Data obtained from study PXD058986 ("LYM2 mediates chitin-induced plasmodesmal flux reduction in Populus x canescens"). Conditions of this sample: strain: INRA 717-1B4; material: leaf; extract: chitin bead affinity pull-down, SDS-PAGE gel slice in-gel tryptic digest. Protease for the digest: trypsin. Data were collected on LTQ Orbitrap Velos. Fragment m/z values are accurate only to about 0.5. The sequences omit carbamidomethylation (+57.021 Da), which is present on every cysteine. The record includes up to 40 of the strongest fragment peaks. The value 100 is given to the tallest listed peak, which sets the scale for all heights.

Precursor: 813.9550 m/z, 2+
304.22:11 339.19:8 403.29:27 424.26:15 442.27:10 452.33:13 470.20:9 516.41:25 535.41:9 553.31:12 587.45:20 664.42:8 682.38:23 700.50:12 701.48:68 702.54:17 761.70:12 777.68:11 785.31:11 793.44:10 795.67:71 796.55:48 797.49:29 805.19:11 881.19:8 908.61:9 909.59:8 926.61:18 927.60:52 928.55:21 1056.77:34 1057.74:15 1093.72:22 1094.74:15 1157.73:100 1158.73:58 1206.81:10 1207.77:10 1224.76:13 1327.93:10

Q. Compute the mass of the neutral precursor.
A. Mass (neutral) 1625.895 Da, computed as (m/z − 1.00728) × 2.

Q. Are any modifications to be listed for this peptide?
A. Modifications to report: none.

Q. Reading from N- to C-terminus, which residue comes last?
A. R = arginine.

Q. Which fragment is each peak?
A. y2 at 304.22, y3 at 403.29, y4 at 516.41, y5 at 587.45, y6 at 701.48, y8 at 927.60, y9 at 1056.77, y10 at 1157.73, y12 at 1327.93, y12^2 at 664.42, b5 at 470.20, b7 at 700.50, b9 at 926.61, b12 at 1224.76, b4-H2O at 339.19, b5-H2O at 452.33, b6-H2O at 553.31, b7-H2O at 682.38, b9-H2O at 908.61, b11-H2O at 1093.72, b12-H2O at 1206.81, a5 at 442.27, parent-H2O^2 at 805.19, y6 iso1 at 702.54, y8 iso1 at 928.55, y9 iso1 at 1057.74, b11-H2O iso1 at 1094.74, y10 iso1 at 1158.73

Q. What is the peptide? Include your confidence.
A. EGIGITEILNAIVER
Estimated confidence: 0.99

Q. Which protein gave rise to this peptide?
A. Translation factor GUF1 homolog, chloroplastic (POPTRDRAFT_815670, B9GHA6, Populus trichocarpa), residues 243 to 257 (not unique: other genes encoding it, 2).